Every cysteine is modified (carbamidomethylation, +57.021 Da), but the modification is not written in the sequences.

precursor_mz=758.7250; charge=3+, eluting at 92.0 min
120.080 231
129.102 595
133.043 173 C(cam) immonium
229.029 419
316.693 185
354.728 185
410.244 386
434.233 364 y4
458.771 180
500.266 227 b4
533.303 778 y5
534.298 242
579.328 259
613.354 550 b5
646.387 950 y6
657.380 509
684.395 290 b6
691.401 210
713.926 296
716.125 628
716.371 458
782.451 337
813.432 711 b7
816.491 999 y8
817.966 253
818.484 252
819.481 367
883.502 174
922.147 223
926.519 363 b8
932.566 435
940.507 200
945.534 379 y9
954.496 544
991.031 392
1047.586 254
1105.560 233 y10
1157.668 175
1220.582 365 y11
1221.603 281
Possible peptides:
  KEELIAELQDCEGLIVRSAT (confidence 99%)
PTMs: only the fixed ones
Calculated mass: 2273.1573 Da
Error: -1.8 ppm
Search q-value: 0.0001
Order not fixed by the main ion series: K1-L4, G13-L14, R17-T20

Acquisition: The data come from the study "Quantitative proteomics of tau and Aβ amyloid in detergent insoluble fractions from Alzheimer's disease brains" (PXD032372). organism=Homo sapiens. The protease here was Lys-N. MS/MS on Orbitrap Eclipse, fragmentation by HCD.